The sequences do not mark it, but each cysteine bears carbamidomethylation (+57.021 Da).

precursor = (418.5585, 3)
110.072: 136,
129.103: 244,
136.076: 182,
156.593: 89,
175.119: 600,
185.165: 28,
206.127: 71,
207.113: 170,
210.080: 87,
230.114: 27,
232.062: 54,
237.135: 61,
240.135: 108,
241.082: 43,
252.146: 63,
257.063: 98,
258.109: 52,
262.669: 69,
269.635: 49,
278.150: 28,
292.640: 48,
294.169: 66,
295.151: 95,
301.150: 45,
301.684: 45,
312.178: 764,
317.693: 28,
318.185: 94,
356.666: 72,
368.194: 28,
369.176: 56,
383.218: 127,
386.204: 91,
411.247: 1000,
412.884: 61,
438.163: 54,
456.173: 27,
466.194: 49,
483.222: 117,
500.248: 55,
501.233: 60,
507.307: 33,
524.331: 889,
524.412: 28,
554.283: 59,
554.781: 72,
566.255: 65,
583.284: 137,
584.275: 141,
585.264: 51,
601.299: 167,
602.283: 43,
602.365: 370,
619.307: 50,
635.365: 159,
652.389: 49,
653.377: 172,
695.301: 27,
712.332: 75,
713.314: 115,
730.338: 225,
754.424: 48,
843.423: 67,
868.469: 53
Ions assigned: {"y1+": 175.119, "y2+": 312.178, "y2++": 156.593, "y3+": 411.247, "y3++": 206.127, "y4+": 524.331, "y4++": 262.669, "y5+": 653.377, "y6+": 754.424, "y7+": 868.469, "b3+": 386.204, "b4+": 500.248, "b5+": 601.299, "b5++": 301.150, "b6+": 730.338, "b7+": 843.423, "y2-H2O+": 294.169, "y2-NH3+": 295.151, "y4-NH3+": 507.307, "y9-H2O++": 554.283, "b2-NH3+": 240.135, "b3-H2O+": 368.194, "b3-NH3+": 369.176, "b4-NH3+": 483.222, "b5-H2O+": 583.284, "b5-NH3+": 584.275, "b5-NH3++": 292.640, "b6-H2O+": 712.332, "b6-NH3+": 713.314, "b6-H2O++": 356.666, "prec-NH3+++": 412.884, "int. QE-CO": 230.114, "int. VH": 237.135, "int. QE": 258.109, "H immonium": 110.072, "y9-H2O++ isotope": 554.781}
Putative IDs:
1. KQENTQ(+0.98)LVHR [0.99]
Intensity explained: 72%
Cleavages seen: 7 of 9
Precursor neutral mass: 1252.654 Da
Stretches of unproven order: K1-E3

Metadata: The sample was obtained from Homo sapiens. Fragmentation method: HCD.